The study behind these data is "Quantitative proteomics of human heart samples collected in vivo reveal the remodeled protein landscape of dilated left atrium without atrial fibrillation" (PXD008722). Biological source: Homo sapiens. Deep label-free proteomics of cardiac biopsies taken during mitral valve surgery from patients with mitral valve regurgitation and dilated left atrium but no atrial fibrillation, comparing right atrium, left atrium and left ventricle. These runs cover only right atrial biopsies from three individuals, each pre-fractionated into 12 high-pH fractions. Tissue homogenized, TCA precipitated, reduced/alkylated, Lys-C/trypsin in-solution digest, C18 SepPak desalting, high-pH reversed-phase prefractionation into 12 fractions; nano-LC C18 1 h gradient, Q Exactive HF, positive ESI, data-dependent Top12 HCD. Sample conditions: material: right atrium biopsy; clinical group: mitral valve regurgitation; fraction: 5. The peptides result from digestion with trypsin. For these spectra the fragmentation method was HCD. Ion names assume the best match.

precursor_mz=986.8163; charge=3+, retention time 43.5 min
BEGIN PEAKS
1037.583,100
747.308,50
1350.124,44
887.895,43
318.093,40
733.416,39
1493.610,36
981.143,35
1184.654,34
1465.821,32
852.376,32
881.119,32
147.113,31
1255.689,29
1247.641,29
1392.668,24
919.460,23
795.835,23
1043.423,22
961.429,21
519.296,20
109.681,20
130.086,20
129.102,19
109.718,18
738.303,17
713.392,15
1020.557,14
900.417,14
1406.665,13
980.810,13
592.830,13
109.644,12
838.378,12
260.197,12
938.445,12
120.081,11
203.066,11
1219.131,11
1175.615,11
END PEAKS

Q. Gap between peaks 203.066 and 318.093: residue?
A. Between the peaks lies a gap of 115.027, matching aspartate (D), for which the residue mass is 115.027.

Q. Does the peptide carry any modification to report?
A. The answer is no.

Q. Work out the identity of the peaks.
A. 147.113 (y1), 260.197 (y2), 713.392 (y8), 1037.583 (y11), 519.296 (y11(2+)), 1184.654 (y12), 592.830 (y12(2+)), 1255.689 (y13), 1465.821 (y15), 733.416 (y15(2+)), 1175.615 (y22(2+)), 1219.131 (y23(2+)), 1247.641 (y24(2+)), 881.119 (y25(3+)), 919.460 (y26(3+)), 203.066 (b2), 318.093 (b3), 1043.423 (b9), 1493.610 (b13), 747.308 (b13(2+)), 795.835 (b14(2+)), 852.376 (b15(2+)), 887.895 (b16(2+)), 961.429 (b17(2+)), 1350.124 (b26(2+)), 1406.665 (b27(2+)), 129.102 (y1-18), 130.086 (y1-17), 1020.557 (y11-17), 738.303 (b13-18(2+)), 980.810 (parent-18(3+)), 981.143 (parent-17(3+)), 120.081 (Imm-F)

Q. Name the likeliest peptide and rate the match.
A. SDDFGSFMRPHSEPLAFPARPGGAGNIK, probability 0.99